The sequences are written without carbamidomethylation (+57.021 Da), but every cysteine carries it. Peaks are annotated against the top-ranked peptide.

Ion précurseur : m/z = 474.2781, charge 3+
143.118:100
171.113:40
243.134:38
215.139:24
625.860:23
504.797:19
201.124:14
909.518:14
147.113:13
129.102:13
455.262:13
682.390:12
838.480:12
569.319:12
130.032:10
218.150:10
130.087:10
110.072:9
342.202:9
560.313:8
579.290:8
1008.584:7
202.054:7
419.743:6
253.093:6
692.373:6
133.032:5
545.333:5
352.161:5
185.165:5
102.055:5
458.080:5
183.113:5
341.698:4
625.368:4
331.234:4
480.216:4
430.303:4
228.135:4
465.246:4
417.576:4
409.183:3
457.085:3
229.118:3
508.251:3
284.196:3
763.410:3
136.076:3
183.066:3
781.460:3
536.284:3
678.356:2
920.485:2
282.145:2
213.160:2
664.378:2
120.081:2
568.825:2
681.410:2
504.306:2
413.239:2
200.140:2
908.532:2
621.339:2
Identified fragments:
143.118  a2
171.113  b2
243.134  LE internal
215.139  LE-CO internal
625.860  y12²⁺
504.797  y10²⁺
201.124  y2-NH3
909.518  y9
147.113  y1
129.102  y1-H2O
455.262  y9²⁺
682.390  y6
838.480  y8
569.319  y11²⁺
218.150  y2
130.087  y1-NH3
110.072  imm. H
342.202  VLE internal
560.313  y11-H2O²⁺
1008.584  y10
419.743  y8²⁺
253.093  HN[Deamidated] internal
545.333  y5
352.161  VHN[Deamidated] internal
185.165  VL-CO internal
102.055  imm. E
341.698  y6²⁺
331.234  y3
430.303  y4
228.135  VAG internal
465.246  HN[Deamidated]VL internal
417.576  y12³⁺
409.183  GVHN[Deamidated] internal
229.118  EV internal
284.196  b3
781.460  y7
213.160  VL internal
413.239  b4
200.140  y2-H2O
Proposed sequence: AVLEVAGVHN[Deamidated]VLAK [99%]
Mods: deamidation on N10; Chemical formula: C64H109N17O19; Monoisotopic mass: 1419.8086 Da; Bond coverage: 12 of 13; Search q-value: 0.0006

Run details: Sample conditions: method: data-dependent acquisition. The sample was digested using trypsin. MS2 fragmentation method: HCD.